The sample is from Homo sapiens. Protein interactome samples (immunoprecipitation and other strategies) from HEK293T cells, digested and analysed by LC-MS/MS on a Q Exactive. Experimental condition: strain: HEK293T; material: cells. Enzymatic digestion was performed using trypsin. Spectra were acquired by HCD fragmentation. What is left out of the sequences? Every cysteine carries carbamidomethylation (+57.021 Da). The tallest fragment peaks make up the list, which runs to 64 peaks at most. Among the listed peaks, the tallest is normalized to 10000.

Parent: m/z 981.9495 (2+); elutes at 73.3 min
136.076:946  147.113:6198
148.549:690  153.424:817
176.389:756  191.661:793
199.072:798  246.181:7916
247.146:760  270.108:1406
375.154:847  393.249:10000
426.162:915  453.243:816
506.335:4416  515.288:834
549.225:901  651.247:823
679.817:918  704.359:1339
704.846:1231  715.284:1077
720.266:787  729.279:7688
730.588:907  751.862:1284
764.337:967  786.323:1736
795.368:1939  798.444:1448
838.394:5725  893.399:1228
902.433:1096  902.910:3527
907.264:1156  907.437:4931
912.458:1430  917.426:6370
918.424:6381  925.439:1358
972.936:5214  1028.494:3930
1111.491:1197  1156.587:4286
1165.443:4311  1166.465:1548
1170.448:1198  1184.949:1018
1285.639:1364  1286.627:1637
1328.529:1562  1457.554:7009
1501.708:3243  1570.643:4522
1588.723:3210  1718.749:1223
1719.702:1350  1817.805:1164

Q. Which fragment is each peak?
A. 136.08 -> imm. Y, 147.11 -> y1, 246.18 -> y2, 247.15 -> int. FV, 270.11 -> b3-18, 375.15 -> b4, 393.25 -> y3, 506.34 -> y4, 549.23 -> b6, 720.27 -> b13-18^2, 729.28 -> b13^2, 798.44 -> y6, 838.39 -> y14^2, 902.91 -> y15^2, 972.94 -> precursor-18^2, 1028.49 -> y8, 1156.59 -> y9, 1165.44 -> b11, 1285.64 -> y10, 1328.53 -> b12, 1457.55 -> b13, 1501.71 -> y12, 1570.64 -> b14, 1588.72 -> y13

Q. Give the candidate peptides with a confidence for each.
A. {"ASESSSEEKDDYEIFVK": "secure"}

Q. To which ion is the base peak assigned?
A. m/z 393.249 is labelled y3, which refers to the last 3 residues (FVK), charge 1+.

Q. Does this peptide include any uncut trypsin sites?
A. The number of missed sites is 1: after K9.

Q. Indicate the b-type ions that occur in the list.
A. b4, b6, b11, b12, b13 and b14.

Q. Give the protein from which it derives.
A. Protein SON (SON, P18583), residues 1779 to 1795.